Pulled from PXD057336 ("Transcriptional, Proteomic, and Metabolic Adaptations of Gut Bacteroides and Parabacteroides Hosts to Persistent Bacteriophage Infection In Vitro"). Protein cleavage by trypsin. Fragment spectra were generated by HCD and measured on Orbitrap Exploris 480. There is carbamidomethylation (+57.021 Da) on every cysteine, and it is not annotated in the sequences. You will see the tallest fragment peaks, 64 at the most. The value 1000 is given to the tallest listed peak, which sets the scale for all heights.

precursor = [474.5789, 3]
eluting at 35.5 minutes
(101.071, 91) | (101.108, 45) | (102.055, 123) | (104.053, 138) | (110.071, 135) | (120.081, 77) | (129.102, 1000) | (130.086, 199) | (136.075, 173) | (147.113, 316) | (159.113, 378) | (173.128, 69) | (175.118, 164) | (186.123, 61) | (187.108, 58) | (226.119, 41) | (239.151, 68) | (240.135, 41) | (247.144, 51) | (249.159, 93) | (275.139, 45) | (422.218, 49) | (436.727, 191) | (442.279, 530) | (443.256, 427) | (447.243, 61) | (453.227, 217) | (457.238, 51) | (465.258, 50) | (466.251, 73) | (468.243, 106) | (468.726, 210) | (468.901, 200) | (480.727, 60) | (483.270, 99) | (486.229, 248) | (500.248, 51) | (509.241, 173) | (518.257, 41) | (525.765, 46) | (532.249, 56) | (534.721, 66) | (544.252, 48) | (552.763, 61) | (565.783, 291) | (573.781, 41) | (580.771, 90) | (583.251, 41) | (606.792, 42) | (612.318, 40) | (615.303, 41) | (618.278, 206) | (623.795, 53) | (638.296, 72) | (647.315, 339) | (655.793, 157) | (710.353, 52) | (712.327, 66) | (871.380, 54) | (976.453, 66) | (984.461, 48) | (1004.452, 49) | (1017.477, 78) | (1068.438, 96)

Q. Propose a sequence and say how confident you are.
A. KYLGPARDNMEK
Confidence in the match: 0.99
Runners-up: none

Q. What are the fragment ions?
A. 147.11 y1, 480.73 y8^2+, 1017.48 y9, 509.24 y9^2+, 565.78 y10^2+, 647.32 y11^2+, 129.10 y1-H2O, 130.09 y1-NH3, 275.14 b2-NH3, 101.11 a1, 468.90 precursor-NH3^3+, 226.12 internal GPA, 102.06 imm. E, 104.05 imm. M, 136.08 imm. Y

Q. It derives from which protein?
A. Fructose-bisphosphate aldolase (BT_1691, Q8A734, Bacteroides thetaiotaomicron), residues 305 to 316; number of other genes with the same peptide: 14.

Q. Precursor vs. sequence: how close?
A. The calculated value is m/z 474.5784, and the resulting error is +1.1 ppm.

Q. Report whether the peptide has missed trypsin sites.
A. It contains 2, located after K1 and R7.